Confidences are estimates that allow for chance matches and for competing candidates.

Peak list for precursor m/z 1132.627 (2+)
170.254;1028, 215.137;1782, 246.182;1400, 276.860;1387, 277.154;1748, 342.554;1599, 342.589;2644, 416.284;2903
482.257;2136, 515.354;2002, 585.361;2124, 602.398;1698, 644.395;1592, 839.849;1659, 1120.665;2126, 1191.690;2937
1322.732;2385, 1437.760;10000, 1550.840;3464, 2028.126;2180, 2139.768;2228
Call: EIKETLIDMAYSLIEVGLVK
Match probability: 0.90
Close rivals: none found
PTMs: none; Elemental formula: C103H174N22O32S; Matched intensity: 64%; Bond coverage: 9 of 19; Protein match: NAD-dependent epimerase/dehydratase domain-containing protein (MEDL_32712, A0A8S3SEA7); Protein's organism: Mytilus edulis; Stretches of unproven order: E1-L6, Y11-I14, G17-L18, V19-K20
Marked peaks:
y2 +VK: 246.182
y4 +GL: 416.284
y5 +V: 515.354
y6 +E: 644.395
y10: 1120.665
y11 +A: 1191.690
y12 +M: 1322.732
y13 +D: 1437.760
y14 +I: 1550.840
b4-H2O: 482.257
a2: 215.137

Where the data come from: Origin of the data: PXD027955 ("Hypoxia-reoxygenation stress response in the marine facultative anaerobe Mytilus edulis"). The sample material stems from Mytilus edulis. Recorded for this sample: material: digestive gland mitochondria; extract: phosphoprotein enrichment; treatment: normoxic control. Proteins were subjected to digestion with trypsin. Analysis was carried out on Q Exactive.